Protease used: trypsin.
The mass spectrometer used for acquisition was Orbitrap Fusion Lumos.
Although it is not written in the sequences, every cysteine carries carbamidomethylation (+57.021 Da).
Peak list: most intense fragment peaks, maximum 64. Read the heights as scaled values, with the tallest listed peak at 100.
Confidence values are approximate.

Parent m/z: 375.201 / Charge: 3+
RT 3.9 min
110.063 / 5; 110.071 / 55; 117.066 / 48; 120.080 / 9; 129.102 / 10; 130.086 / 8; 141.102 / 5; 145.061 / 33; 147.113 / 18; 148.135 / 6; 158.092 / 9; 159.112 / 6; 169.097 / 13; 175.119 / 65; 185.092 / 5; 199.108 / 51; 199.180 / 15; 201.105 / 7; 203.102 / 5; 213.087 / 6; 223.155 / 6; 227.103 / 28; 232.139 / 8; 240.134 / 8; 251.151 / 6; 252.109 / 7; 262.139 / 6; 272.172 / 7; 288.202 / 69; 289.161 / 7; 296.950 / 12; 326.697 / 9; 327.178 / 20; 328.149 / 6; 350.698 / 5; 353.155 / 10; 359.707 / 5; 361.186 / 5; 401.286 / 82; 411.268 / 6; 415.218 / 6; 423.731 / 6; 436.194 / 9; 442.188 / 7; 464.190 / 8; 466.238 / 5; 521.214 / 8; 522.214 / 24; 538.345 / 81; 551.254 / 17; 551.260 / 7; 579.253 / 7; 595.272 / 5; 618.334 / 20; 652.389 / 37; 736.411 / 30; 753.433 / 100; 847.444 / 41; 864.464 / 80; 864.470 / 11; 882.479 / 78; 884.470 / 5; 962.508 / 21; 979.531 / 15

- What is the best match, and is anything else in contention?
  GSPETNHLIR
Assignment confidence: 0.99

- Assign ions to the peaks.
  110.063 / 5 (?); 110.071 / 55 (immonium H); 117.066 / 48 (a2); 120.080 / 9 (?); 129.102 / 10 (?); 130.086 / 8 (?); 141.102 / 5 (?); 145.061 / 33 (b2); 147.113 / 18 (?); 148.135 / 6 (?); 158.092 / 9 (y1-17); 159.112 / 6 (?); 169.097 / 13 (?); 175.119 / 65 (y1); 185.092 / 5 (SP internal); 199.108 / 51 (PE-28 internal); 199.180 / 15 (?); 201.105 / 7 (?); 203.102 / 5 (?); 213.087 / 6 (?); 223.155 / 6 (HL-28 internal); 227.103 / 28 (PE internal); 232.139 / 8 (?); 240.134 / 8 (?); 251.151 / 6 (HL internal); 252.109 / 7 (NH internal); 262.139 / 6 (?); 272.172 / 7 (?); 288.202 / 69 (y2); 289.161 / 7 (?); 296.950 / 12 (?); 326.697 / 9 (y5^2+); 327.178 / 20 (?); 328.149 / 6 (PET internal); 350.698 / 5 (?); 353.155 / 10 (TNH internal); 359.707 / 5 (?); 361.186 / 5 (?); 401.286 / 82 (y3); 411.268 / 6 (?); 415.218 / 6 (?); 423.731 / 6 (?); 436.194 / 9 (?); 442.188 / 7 (?); 464.190 / 8 (?); 466.238 / 5 (b9-18^2+); 521.214 / 8 (?); 522.214 / 24 (?); 538.345 / 81 (y4); 551.254 / 17 (?); 551.260 / 7 (?); 579.253 / 7 (PETNH internal); 595.272 / 5 (?); 618.334 / 20 (?); 652.389 / 37 (y5); 736.411 / 30 (y6-17); 753.433 / 100 (y6); 847.444 / 41 (?); 864.464 / 80 (?); 864.470 / 11 (y7-18); 882.479 / 78 (y7); 884.470 / 5 (?); 962.508 / 21 (y8-17); 979.531 / 15 (y8)

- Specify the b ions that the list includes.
  b2.

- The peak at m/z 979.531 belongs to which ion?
  Peak at m/z 979.531, assigned y8: the last 8 residues (PETNHLIR), charge 1+.

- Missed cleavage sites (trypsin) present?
  None present.